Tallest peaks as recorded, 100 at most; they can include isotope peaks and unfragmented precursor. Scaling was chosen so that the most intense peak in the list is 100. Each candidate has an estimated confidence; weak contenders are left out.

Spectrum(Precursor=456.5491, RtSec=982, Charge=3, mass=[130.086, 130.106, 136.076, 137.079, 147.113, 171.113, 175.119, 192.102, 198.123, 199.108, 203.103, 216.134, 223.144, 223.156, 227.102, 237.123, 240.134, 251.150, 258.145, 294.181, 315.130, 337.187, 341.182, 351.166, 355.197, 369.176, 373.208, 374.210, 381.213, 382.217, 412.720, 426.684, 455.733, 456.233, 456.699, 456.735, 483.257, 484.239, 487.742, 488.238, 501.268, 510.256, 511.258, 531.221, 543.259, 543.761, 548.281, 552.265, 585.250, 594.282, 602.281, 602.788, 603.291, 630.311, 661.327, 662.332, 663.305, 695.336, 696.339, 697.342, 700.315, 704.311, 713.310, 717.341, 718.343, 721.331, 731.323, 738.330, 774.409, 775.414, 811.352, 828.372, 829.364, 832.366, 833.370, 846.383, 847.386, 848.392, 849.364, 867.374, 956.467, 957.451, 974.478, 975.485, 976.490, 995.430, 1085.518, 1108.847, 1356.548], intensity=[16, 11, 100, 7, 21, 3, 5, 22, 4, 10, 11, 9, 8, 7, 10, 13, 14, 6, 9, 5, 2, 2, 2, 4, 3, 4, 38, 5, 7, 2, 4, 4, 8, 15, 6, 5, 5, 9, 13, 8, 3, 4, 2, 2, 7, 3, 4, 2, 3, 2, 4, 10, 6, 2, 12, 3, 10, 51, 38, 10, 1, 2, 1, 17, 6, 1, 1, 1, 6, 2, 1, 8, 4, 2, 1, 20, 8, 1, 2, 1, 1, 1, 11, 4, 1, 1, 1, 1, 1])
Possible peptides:
  YTEKESEQPEK (0.99)
Elemental formula: C58H90N14O24
Calculated mass: 1366.6252 Da
Mass error: +0.2 ppm
Share of listed intensity explained: 54%
Bonds covered: 9 of 10
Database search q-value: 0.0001
Protein: E3 ubiquitin-protein ligase RBBP6 (Rbbp6, P97868)
Position in protein: 1363-1373
Protein's organism: Mus musculus
Observed mass: 1366.625 Da
Identified fragments: 130.086: y1-17 | 136.076: Imm-Y | 137.079: Imm-Y M+1 | 147.113: y1 | 199.108: internal PE-28 | 227.102: internal PE | 237.123: a2 | 258.145: y2-18 | 355.197: y3-18 | 373.208: y3 | 374.210: y3 M+1 | 483.257: y4-18 | 484.239: y4-17 | 487.742: y8(2+) | 488.238: internal TEKE | 501.268: y4 | 543.259: y9-18(2+) | 543.761: y9-18(2+) M+1 | 552.265: y9(2+) | 602.788: y10(2+) | 603.291: y10(2+) M+1 | 630.311: y5 | 700.315: y6-17 | 717.341: y6 | 718.343: y6 M+1 | 738.330: b6 | 828.372: y7-18 | 829.364: y7-17 | 846.383: y7 | 847.386: y7 M+1 | 848.392: y7 M+2 | 849.364: b7-18 | 867.374: b7 | 956.467: y8-18 | 957.451: y8-17 | 974.478: y8 | 975.485: y8 M+1 | 976.490: y8 M+2 | 995.430: b8 | 1085.518: y9-18

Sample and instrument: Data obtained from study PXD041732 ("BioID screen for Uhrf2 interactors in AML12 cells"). This sample is of Mus musculus origin. The study asks which proteins interact with the ubiquitin ligase Uhrf2 in hepatocytes, since Uhrf2 regulates liver regeneration. AML12 cells with doxycycline-inducible Uhrf2-BioID were biotin-labelled, some also treated with the proteasome inhibitor MG-132, and biotinylated proteins were pulled down with streptavidin for mass spectrometry. The sample: strain: AML12; material: hepatocyte cell line cells; genotype: doxycycline-inducible Uhrf2-BioID; treatment: doxycycline + MG-132; dose: doxycycline 10 ug/ml, MG-132 5 uM; medium: DMEM, 10% FBS, 1% penicillin/streptomycin, 50 uM biotin; extract: streptavidin pull-down of biotinylated proteins. Proteolytic enzyme: trypsin. Mass spectrometer: Q Exactive HF.